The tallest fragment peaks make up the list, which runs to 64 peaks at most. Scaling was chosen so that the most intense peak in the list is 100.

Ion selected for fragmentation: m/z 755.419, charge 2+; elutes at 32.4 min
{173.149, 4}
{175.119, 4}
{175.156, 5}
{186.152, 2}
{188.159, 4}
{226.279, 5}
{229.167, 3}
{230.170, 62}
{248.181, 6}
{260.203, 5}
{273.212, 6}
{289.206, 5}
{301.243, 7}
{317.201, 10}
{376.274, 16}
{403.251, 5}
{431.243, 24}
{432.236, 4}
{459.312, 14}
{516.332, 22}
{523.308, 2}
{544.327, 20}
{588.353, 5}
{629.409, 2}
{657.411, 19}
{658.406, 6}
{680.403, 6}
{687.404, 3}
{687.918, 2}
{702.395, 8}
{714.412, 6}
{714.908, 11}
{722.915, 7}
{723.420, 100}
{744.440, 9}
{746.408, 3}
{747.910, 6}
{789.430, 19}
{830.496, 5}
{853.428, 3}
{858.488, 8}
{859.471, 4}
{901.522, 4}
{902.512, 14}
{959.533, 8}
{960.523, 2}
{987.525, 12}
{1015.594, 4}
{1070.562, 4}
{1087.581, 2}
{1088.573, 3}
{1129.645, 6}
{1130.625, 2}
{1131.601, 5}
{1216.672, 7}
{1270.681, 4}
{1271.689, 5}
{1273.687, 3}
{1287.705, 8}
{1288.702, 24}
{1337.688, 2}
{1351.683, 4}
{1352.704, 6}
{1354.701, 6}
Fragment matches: [(376.27, "y1"), (523.31, "y2"), (853.43, "y5"), (317.20, "b1"), (431.24, "b2"), (544.33, "b3"), (657.41, "b4"), (744.44, "b5"), (858.49, "b6"), (987.53, "b7"), (459.31, "y2-64"), (588.35, "y3-64"), (702.40, "y4-64"), (789.43, "y5-64"), (902.51, "y6-64"), (1015.59, "y7-64"), (1070.56, "b8-64"), (289.21, "a1"), (403.25, "a2"), (516.33, "a3"), (959.53, "a7"), (723.42, "precursor-64^2+"), (746.41, "precursor-18^2+"), (230.17, "tag ion")]
Interpretation: [TMT6plex]-SNILSNEM[Oxidation]K[TMT6plex]
Assignment confidence: high, 99%
Calculated mass: 1508.8274 Da | Intensity explained: 66% | Source protein: Structural maintenance of chromosomes protein 4 (SMC4, Q9NTJ3) | Protein positions: 355-363

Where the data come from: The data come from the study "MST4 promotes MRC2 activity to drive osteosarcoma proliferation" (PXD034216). In terms of species, the sample is from Homo sapiens. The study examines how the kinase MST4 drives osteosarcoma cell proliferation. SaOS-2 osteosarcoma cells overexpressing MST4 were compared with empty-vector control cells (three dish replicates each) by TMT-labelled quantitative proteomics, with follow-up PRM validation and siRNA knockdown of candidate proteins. Sample conditions: strain: SaOS-2; material: osteosarcoma cells; tmt mix: MST4 overexpression and empty vector control, three replicates each. The proteins underwent trypsin digestion. Fragmentation: HCD; instrument: Orbitrap Fusion.